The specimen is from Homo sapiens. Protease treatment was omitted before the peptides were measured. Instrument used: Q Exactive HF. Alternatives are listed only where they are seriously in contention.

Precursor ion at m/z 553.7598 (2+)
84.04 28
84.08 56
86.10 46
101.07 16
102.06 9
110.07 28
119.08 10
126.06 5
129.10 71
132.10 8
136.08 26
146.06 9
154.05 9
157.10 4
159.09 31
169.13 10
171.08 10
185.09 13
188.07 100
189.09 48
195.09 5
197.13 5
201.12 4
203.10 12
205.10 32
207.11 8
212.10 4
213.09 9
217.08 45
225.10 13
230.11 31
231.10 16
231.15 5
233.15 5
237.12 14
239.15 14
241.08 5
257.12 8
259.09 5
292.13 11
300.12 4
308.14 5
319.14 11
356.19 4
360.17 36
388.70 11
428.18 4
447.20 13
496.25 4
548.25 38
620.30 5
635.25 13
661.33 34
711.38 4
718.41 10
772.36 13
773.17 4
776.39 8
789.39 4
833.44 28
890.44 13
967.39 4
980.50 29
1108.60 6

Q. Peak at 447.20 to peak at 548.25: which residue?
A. The step is 101.05; threonine (T) has residue mass 101.05 and matches it.

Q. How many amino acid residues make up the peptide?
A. 10 residues in total.

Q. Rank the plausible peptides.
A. SETQITSHGF
Probability correct: 0.99

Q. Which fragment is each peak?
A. 84.04: imm(E-H2O), 86.10: imm(L/I), 101.07: imm(Q), 102.06: imm(E), 110.07: imm(H), 189.09: a2, 205.10: y2-H2O, 217.08: b2, 300.12: b3-H2O, 360.17: y3, 428.18: b4-H2O, 447.20: y4, 548.25: y5, 661.33: y6, 772.36: y7-NH3, 789.39: y7, 890.44: y8

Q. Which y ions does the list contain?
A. y3, y4, y5, y6, y7 and y8.

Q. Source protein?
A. Arfaptin-1 (ARFIP1, P53367), residues 44 to 53.